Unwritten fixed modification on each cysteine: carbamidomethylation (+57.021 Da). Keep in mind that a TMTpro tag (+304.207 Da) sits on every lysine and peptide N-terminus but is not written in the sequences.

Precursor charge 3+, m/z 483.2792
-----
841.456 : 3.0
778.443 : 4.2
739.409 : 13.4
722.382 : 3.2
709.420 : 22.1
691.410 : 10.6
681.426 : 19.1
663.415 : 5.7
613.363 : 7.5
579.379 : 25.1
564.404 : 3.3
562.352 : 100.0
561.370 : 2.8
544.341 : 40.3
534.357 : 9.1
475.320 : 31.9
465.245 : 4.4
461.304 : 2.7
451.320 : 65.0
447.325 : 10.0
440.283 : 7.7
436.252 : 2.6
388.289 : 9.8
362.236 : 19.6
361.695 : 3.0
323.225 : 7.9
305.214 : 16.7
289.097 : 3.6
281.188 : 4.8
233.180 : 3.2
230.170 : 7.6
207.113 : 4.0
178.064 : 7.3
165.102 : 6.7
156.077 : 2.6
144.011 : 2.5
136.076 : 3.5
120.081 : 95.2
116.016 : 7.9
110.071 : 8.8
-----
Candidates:
1. GISFCQK (prob. 99%)
PTMs: only the fixed ones
Mass error: +0.5 ppm
Share of listed intensity explained: 81%
Cleavages seen: 6 of 6
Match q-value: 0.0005
Protein: Glutaminase liver isoform, mitochondrial (Gls2, P28492)
Organism: Rattus norvegicus
Observed mass: 1446.816 Da
Annotation: y1 +K at 451.320 | y2 +Q at 579.379 | y3 +C at 739.409 | b1 +G at 362.236 | b2 +I at 475.320 | b3 +S at 562.352 | b4 +F at 709.420 | y2-18 at 561.370 | y3-17 at 722.382 | y3-17^2+ at 361.695 | b3-18 at 544.341 | b4-18 at 691.410 | a2 at 447.325 | a3 at 534.357 | a4 at 681.426 | CQ internal at 289.097 | imm F at 120.081 | intact tag at 305.214

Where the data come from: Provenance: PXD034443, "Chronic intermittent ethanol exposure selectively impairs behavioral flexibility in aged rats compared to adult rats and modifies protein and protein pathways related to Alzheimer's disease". organism=Rattus norvegicus. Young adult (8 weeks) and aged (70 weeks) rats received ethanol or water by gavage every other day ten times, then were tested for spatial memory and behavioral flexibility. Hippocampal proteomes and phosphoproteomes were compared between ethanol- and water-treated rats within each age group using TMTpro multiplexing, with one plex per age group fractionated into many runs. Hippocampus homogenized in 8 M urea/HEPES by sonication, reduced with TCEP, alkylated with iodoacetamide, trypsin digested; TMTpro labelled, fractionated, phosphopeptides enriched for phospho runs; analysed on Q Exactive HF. Sample conditions: material: hippocampus; time: young adult (8 weeks old at start); tmt mix: ethanol gavage and water gavage rats; fraction: 15. Digestion protease: trypsin. Acquired on Q Exactive HF.